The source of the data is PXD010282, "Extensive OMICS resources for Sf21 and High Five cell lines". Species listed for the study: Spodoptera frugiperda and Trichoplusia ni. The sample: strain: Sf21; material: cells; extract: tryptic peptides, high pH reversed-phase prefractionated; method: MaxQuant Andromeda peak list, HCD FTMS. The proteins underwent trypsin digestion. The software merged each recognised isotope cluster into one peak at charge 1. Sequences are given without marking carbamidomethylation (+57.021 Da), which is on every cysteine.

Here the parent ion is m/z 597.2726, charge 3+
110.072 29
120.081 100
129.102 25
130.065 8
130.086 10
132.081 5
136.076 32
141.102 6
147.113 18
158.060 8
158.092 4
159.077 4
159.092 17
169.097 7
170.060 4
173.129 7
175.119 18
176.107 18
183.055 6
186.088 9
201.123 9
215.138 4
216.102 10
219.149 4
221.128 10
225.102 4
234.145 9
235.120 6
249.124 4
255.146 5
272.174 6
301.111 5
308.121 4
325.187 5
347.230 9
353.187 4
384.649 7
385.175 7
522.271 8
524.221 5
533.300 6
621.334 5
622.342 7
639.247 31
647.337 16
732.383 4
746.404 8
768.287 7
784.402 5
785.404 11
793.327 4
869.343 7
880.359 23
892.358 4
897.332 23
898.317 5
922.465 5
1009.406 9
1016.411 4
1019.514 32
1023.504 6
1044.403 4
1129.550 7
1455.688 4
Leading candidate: RHDDDEEFVNADLSK
Confidence: 99%
PTMs: none
Intensity explained: 50%
Bond coverage: 9 of 14
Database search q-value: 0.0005
Protein match: Bystin (LOC118262385, A0A9R0CUB5)
Neutral mass: 1788.796 Da
Peptide ends: one end was not made by the enzyme
Order taken from the database: R1-D4, N10-D12
Identified fragments: y1 at 147.113, y2 at 234.145, y3 at 347.230, y6 at 647.337, y7 at 746.404, b4 at 524.221, b5 at 639.247, b6 at 768.287, b6^2 at 384.649, b7 at 897.332, b8 at 1044.403, y1-18 at 129.102, y1-17 at 130.086, a7 at 869.343, a8 at 1016.411, int(NA-28) at 158.092, int(LS-28) at 173.129, int(NA) at 186.088, int(LS) at 201.123, int(NAD) at 301.111, Imm-H at 110.072, Imm-F at 120.081